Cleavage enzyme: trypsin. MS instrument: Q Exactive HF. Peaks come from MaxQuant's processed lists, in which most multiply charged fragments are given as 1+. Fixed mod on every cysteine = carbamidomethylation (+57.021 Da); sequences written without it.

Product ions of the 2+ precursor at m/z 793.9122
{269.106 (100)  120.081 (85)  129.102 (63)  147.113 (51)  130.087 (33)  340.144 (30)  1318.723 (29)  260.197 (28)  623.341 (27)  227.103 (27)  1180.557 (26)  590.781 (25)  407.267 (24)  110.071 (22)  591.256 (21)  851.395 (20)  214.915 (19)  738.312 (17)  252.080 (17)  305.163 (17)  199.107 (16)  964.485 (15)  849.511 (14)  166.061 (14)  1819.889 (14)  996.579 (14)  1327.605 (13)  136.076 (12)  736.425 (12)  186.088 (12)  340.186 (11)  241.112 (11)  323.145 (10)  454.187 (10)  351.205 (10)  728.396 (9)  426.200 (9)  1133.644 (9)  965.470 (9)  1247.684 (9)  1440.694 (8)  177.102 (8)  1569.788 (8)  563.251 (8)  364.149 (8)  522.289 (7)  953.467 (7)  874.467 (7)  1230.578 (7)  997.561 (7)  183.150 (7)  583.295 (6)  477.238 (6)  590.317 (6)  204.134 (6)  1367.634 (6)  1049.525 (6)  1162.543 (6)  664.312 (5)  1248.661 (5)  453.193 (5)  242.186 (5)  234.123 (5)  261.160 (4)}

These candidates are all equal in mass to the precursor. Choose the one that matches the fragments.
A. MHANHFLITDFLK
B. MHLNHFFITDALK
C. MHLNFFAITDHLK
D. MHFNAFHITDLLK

A
b and y ions matched: 25 for A, 8 for B, 8 for C and 8 for D.

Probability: 0.99
Peak assignments: 147.11 [y1], 260.20 [y2], 407.27 [y3], 522.29 [y4], 623.34 [y5], 736.43 [y6], 849.51 [y7], 996.58 [y8], 1133.64 [y9], 1247.68 [y10], 1318.72 [y11], 728.40 [y12++], 269.11 [b2], 340.14 [b3], 454.19 [b4], 591.26 [b5], 738.31 [b6], 851.40 [b7], 426.20 [b7++], 964.49 [b8], 1180.56 [b10], 590.78 [b10++], 1327.61 [b11], 664.31 [b11++], 1440.69 [b12], 129.10 [y1-H2O], 130.09 [y1-NH3], 242.19 [y2-H2O], 1162.54 [b10-H2O], 241.11 [a2], 563.25 [a5], 186.09 [internal AN], 261.16 [internal FL], 323.15 [internal HAN], 364.15 [internal TDF], 477.24 [internal ITDF], 110.07 [Imm-H], 120.08 [Imm-F]